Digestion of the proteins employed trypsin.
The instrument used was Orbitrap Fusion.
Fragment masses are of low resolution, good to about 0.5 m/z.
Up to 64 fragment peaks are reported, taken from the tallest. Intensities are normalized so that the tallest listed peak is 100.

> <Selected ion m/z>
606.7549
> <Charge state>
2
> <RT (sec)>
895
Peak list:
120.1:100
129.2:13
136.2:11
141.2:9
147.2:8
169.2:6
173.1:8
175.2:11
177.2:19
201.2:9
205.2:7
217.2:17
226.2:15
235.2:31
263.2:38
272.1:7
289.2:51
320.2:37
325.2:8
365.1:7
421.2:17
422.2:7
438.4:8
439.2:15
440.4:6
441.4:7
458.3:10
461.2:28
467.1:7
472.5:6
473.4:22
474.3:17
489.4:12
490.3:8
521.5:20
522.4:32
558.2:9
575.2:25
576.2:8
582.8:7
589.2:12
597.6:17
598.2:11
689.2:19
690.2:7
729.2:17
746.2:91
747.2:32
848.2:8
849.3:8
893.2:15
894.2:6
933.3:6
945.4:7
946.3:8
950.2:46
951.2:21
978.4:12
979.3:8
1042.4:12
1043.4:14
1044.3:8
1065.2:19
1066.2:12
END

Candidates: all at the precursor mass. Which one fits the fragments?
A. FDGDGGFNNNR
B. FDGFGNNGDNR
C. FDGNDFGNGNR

FDGFGNNGDNR, choice B. b and y ion matches: 7 for A, 12 for B and 7 for C.

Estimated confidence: 99%
Fragment matches: 175.2 = y1; 289.2 = y2; 461.2 = y4; 575.2 = y5; 689.2 = y6; 746.2 = y7; 893.2 = y8; 950.2 = y9; 1065.2 = y10; 263.2 = b2; 320.2 = b3; 467.1 = b4; 272.1 = y2-NH3; 558.2 = y5-NH3; 729.2 = y7-NH3; 933.3 = y9-NH3; 235.2 = a2; 439.2 = a4; 597.6 = prec-H2O 2+; 576.2 = y5 13C; 690.2 = y6 13C; 747.2 = y7 13C; 894.2 = y8 13C; 951.2 = y9 13C; 1066.2 = y10 13C